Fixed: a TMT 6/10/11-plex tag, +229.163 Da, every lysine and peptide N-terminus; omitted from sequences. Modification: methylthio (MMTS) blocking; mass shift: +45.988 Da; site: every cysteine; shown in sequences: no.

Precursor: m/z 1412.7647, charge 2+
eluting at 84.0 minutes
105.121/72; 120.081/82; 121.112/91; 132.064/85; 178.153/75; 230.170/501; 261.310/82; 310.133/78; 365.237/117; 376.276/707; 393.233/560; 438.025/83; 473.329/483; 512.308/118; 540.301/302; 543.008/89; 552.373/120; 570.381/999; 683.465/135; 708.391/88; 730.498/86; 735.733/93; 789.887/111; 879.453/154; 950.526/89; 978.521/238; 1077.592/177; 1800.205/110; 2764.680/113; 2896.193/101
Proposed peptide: YFPAGNVVNQGFFEENVLPPK
ID confidence: near certain, 99%
Not ruled out: -
Chemical formula: C128[13C]8H200N28[15N]2O35
Bond coverage: 10 of 20
Source protein: Golgi-associated plant pathogenesis-related protein 1 (GLIPR2, A0A5F9CLR3)
Taxon: Oryctolagus cuniculus
Residues the ladder does not order: P3-A4, G5-N6, N9-V17
Peak identities: {"y3+": 570.38, "y1+": 376.28, "b1+": 393.23, "whole tag": 230.17, "y2+": 473.33, "b2+": 540.30, "b7+": 978.52, "b8+": 1077.59, "b6+": 879.45, "y4+": 683.47, "y3-H2O+": 552.37, "a2+": 512.31, "a1+": 365.24, "a7+": 950.53, "b4+": 708.39, "imm(F)": 120.08}

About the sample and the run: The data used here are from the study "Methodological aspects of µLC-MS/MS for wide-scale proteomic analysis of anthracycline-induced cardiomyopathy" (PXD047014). organism=Oryctolagus cuniculus. The study tests whether microflow LC-MS/MS can replace nanoflow LC-MS/MS for deep TMT-based proteomics, applied to rabbit left ventricular myocardium from severe daunorubicin-induced cardiomyopathy. Three daunorubicin-treated and three saline control rabbits were TMT-labelled, pooled, and analysed after 1D or 2D (high-pH fractionation) separation. Recorded for this sample: strain: New Zealand White; material: left ventricular myocardium; tmt channels: daunorubicin-treated and saline control, 3 animals each. The proteins underwent trypsin digestion. Fragment spectra were generated by HCD and measured on Q Exactive.